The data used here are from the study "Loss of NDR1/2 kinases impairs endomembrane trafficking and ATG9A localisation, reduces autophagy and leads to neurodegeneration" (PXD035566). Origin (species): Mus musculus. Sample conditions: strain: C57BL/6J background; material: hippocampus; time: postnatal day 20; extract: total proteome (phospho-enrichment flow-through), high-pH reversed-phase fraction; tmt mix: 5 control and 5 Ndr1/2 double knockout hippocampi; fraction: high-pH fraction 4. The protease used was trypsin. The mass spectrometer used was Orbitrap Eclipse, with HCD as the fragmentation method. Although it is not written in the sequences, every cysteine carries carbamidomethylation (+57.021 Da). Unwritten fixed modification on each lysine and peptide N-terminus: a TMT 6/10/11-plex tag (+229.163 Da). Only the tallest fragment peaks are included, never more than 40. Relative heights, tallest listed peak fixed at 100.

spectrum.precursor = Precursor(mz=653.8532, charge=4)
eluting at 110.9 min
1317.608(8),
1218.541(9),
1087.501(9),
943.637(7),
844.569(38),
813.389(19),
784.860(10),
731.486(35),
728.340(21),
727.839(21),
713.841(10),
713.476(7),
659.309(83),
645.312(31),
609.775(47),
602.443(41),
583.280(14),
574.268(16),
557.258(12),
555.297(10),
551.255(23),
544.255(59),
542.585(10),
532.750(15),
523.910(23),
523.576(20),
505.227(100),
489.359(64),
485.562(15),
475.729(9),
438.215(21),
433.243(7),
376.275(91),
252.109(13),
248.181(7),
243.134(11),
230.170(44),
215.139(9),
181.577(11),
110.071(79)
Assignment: CDVRDPDMVHNTVLELIK
ID confidence: confident
Also possible: none close
Mods: only the fixed ones; Calculated monoisotopic mass: 2611.3868 Da; Matched intensity: 83%; Backbone bonds with an ion: 13 of 17; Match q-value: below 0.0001; Source protein: 2,4-dienoyl-CoA reductase [(3E)-enoyl-CoA-producing], mitochondrial (Decr1, Q9CQ62)
Labelled peaks: 376.28: y1; 489.36: y2; 602.44: y3; 731.49: y4; 844.57: y5; 943.64: y6; 505.23: b2; 438.22: b5 2+; 1087.50: b7; 544.26: b7 2+; 1218.54: b8; 609.78: b8 2+; 1317.61: b9; 659.31: b9 2+; 727.84: b10 2+; 485.56: b10 3+; 784.86: b11 2+; 523.58: b11 3+; 557.26: b12 3+; 713.48: y4-H2O; 215.14: internal-LE-CO; 243.13: internal-LE; 252.11: internal-HN; 110.07: Imm-H; 230.17: tag ion; 523.91: b11 3+ iso1; 728.34: b10 2+ iso1